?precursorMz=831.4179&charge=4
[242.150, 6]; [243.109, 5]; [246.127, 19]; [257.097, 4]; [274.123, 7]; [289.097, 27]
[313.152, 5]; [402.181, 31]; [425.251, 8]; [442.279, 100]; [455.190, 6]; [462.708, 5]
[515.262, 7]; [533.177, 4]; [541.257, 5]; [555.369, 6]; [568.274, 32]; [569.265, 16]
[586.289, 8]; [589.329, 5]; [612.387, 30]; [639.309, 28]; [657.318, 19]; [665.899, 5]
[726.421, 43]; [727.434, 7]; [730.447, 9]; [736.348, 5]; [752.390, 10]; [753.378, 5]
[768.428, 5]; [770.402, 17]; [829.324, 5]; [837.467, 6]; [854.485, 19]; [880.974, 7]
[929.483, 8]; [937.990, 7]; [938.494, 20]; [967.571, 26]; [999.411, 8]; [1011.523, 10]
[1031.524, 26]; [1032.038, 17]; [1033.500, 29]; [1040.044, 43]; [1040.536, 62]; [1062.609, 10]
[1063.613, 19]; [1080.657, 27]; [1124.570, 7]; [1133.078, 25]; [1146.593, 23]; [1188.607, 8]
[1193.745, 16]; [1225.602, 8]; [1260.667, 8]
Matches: {"ETGANLAIC[+57.0215]QWGFDDEANHLLLQNGLPAVR": "very strong"}
Modified residues: carbamidomethylation on C9
Molecular formula: C145H224N42O46S
Calculated mass: 3321.6201 Da
Explained intensity: 79%
Backbone bonds with an ion: 17 of 29
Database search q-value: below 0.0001
Protein match: T-complex protein 1 subunit epsilon (Cct5, P80316)
Residues: 294-323
Neutral mass: 3321.642 Da
Stretches of unproven order: E1-T2, G3-L6, C9-Q10, D14-N18, P27-R30
Annotated peaks: 242.150: internal LQ | 243.109: internal QN | 246.127: internal IC[+57.0215]-CO | 274.123: internal IC[+57.0215] | 289.097: internal C[+57.0215]Q | 402.181: internal IC[+57.0215]Q | 425.251: y4-NH3+ | 442.279: y4+ | 455.190: b5-H2O+ | 555.369: y5+ | 568.274: b6-H2O+ | 569.265: b6-NH3+ | 586.289: b6+ | 612.387: y6+ | 639.309: b7-H2O+ | 657.318: b7+ | 665.899: y12++ | 726.421: y7+ | 752.390: b8-H2O+ | 753.378: b8-NH3+ | 770.402: b8+ | 837.467: y8-NH3+ | 854.485: y8+ | 929.483: y17-NH3++ | 937.990: y17++ | 967.571: y9+ | 1011.523: y18++ | 1031.524: y28+++ | 1040.044: y19++ | 1040.536: y19++ isotope | 1063.613: y10-NH3+ | 1080.657: y10+ | 1124.570: y20-NH3++ | 1133.078: y20++ | 1188.607: y21-NH3++ | 1193.745: y11+

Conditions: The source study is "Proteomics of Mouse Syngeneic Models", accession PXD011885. Organism: Mus musculus. Conditions of this sample: strain: A20; tumor type: B cell lymphoma; extract: membrane-enriched fraction. Digestion protease: trypsin. How were the spectra acquired? On Q Exactive, using HCD.